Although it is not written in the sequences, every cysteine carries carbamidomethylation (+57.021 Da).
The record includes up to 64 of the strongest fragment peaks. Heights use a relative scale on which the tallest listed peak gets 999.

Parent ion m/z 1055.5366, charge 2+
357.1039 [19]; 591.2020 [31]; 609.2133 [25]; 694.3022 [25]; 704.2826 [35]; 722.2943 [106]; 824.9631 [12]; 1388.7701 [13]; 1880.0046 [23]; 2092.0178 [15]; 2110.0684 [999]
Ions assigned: [(1388.77, "y11"), (824.96, "y13++"), (1880.00, "y16"), (609.21, "b6"), (722.29, "b7"), (357.10, "b4-H2O"), (591.20, "b6-H2O"), (704.28, "b7-H2O"), (694.30, "a7"), (2110.07, "precursor")]
Best match: DDSGSFLPQYQELEIIKK
Conf.: 60%
Precursor neutral mass: 2109.059 Da

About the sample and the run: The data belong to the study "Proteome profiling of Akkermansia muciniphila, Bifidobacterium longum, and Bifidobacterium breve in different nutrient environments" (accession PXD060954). Sample organism: Akkermansia muciniphila ATCC BAA-835. Sample details: strain: ATCC BAA-835; treatment: monoculture; medium: BHI base medium; material: cell pellet; time: 24 h. Cleavage enzyme: trypsin. MS used: timsTOF Pro.